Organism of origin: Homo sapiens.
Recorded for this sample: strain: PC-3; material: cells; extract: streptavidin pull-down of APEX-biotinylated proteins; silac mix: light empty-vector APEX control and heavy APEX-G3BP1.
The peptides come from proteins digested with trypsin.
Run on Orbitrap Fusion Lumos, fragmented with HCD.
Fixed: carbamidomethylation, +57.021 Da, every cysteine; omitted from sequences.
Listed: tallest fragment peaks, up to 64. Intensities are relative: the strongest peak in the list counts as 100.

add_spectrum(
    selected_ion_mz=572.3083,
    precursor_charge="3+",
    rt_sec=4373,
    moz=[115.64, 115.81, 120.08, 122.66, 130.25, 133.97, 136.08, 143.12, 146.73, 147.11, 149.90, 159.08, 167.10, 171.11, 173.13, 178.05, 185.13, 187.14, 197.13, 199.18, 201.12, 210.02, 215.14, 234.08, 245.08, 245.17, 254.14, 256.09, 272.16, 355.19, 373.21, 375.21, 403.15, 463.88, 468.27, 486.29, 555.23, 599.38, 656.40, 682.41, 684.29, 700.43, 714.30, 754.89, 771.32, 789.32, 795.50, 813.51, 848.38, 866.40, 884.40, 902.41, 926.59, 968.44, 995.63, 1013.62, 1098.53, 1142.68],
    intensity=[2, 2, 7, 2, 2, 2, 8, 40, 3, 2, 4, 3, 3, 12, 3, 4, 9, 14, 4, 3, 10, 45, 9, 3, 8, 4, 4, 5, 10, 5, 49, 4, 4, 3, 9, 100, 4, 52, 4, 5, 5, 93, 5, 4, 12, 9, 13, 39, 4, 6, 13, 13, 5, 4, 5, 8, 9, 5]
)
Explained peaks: 143.12 a2 | 159.08 int. GT | 171.11 b2 | 173.13 int. SI-CO | 185.13 y1 | 187.14 int. LT-CO | 197.13 int. LT-H2O | 201.12 int. SI | 215.14 int. LT | 245.08 int. DE | 272.16 y2 | 373.21 y3 | 403.15 int. GTDE | 468.27 y4-H2O | 486.29 y4 | 599.38 y5 | 682.41 y6-H2O | 684.29 b7-H2O | 700.43 y6 | 771.32 b8-H2O | 789.32 b8 | 795.50 y7-H2O | 813.51 y7 | 884.40 b9-H2O | 902.41 b9 | 926.59 y8 | 995.63 y9-H2O | 1013.62 y9 | 1098.53 b11-H2O | 1142.68 y10
Best match: GLGTDEESILTLLTSR(+10) (prob. 0.99)
Calculated monoisotopic mass: 1713.9024 Da
Protein match: Annexin A5 (ANXA5, P08758)
Location: 30-45
Order not fixed by the main ion series: G1-L2, G3-E6